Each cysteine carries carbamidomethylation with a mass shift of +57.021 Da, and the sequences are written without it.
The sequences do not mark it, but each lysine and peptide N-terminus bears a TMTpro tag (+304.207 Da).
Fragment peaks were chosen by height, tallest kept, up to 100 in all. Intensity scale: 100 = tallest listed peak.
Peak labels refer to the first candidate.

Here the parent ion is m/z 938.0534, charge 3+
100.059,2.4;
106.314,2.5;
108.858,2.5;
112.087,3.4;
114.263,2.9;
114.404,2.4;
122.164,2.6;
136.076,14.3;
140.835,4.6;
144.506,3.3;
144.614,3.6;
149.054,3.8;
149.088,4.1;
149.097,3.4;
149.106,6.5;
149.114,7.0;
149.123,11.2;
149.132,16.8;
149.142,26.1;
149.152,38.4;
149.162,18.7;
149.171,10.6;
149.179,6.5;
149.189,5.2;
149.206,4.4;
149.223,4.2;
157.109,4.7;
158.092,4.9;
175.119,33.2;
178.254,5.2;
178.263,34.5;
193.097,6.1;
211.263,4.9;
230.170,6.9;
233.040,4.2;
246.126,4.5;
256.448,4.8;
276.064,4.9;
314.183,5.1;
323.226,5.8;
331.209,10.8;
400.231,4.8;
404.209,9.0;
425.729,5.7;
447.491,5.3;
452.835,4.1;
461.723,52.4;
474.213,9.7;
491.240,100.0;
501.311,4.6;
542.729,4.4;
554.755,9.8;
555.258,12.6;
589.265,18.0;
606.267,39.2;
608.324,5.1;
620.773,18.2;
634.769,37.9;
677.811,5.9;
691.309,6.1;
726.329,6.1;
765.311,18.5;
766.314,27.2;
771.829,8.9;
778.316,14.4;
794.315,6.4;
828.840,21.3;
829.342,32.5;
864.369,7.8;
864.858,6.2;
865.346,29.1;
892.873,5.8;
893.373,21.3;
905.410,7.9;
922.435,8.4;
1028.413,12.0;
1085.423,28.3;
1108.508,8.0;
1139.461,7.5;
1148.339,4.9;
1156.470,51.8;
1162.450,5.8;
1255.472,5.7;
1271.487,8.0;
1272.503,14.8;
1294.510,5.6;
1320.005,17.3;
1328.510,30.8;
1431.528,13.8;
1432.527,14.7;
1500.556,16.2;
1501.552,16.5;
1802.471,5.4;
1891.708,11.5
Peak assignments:
  175.12 y1 +R
  331.21 y3 +GV
  491.24 y4 +C
  246.13 y4++
  606.27 y5 +D
  778.32 y7 +GD
  865.35 y8 +S
  1028.41 y9 +Y
  1085.42 y10 +G
  1156.47 y11 +A
  1271.49 y12 +D
  1431.53 y13 +C
  404.21 b4++
  922.44 b5 +D
  461.72 b5++
  1108.51 b7 +GE
  554.76 b7++
  634.77 b8++ +C
  691.31 b9++ +I
  828.84 b11++ +CD
  864.37 b12++ +A
  892.87 b13++ +G
  157.11 y1-H2O
  158.09 y1-NH3
  314.18 y3-NH3
  474.21 y4-NH3
  501.31 b2-NH3
  905.41 b5-NH3
  276.06 internal-CD
  112.09 R-NH3 immonium
  136.08 Y immonium
  555.26 b7++ isotope
  829.34 b11++ isotope
  1432.53 y13 isotope
Peptide call: GRCEDGECICDAGYSGDDCGVR
Posterior probability: 99%
Mods: only the fixed ones | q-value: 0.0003 | Order not shown by the fragments: G1-E4, G6-E7, G16-D17, G20-V21

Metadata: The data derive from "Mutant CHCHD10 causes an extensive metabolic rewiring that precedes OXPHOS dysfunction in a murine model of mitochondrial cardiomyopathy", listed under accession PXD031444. The sample was taken from Mus musculus. Experimental condition: material: heart. Proteins were cut into peptides with trypsin. Note that the data were acquired on Orbitrap Fusion Lumos with HCD fragmentation.